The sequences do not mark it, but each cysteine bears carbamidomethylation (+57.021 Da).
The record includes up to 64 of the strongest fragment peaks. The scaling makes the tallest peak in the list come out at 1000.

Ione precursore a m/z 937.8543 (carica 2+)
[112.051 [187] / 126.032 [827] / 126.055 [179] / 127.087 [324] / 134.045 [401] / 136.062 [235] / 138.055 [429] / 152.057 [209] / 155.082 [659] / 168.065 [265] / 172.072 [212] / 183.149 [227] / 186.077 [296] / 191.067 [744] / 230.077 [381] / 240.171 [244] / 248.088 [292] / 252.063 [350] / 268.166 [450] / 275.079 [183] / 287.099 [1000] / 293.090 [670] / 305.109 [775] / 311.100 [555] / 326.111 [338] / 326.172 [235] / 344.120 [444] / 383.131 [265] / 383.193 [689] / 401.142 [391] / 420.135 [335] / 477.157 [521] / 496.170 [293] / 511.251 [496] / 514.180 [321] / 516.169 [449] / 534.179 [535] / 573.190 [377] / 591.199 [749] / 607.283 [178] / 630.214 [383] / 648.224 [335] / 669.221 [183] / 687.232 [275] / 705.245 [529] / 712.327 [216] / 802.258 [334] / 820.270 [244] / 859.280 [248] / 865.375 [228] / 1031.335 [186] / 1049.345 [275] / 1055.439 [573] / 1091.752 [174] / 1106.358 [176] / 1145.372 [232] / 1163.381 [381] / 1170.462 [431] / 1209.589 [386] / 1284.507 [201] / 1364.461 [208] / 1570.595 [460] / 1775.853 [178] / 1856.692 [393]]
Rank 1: GPIDQGGSGGGGDDGGGGGDGGGD (confident)
Mods: none; Elemental formula: C69H103N25O37; Theoretical neutral mass: 1873.6947 Da; Precursor error: -0.3 ppm; Backbone bonds with an ion: 18 of 23; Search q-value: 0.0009; Organism: Exaiptasia diaphana; Observed mass: 1873.694 Da; Stretches of unproven order: G1-P2, G6-S8, G11-D13
Annotated peaks:
mz,ion
287.10,y4-H2O
305.11,y4
591.20,y8
191.07,y2
383.19,b4
155.08,b2
1055.44,b13
534.18,y7
705.25,y10
477.16,y6
511.25,b5
1570.60,b20
268.17,b3
516.17,y7-H2O
1170.46,b14
134.05,y1
630.21,y9-H2O
230.08,y3-H2O
1163.38,y16
573.19,y8-H2O
648.22,y9
420.14,y5
802.26,y11-H2O
127.09,a2
248.09,y3
687.23,y10-H2O
1049.35,y14
240.17,a3
820.27,y11
326.17,internal PID
1145.37,y16-H2O
865.38,b11-H2O
712.33,b8
172.07,internal GGG
1364.46,y19
1284.51,b16
1031.34,y14-H2O
607.28,b7-H2O
1106.36,y15

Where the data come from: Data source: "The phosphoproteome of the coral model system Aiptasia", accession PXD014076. This sample is of Exaiptasia diaphana origin. Sample conditions: material: whole anemones; extract: TiO2 phosphopeptide enrichment after high pH fractionation. The protease here was trypsin. The software merged each recognised isotope cluster into one peak at charge 1.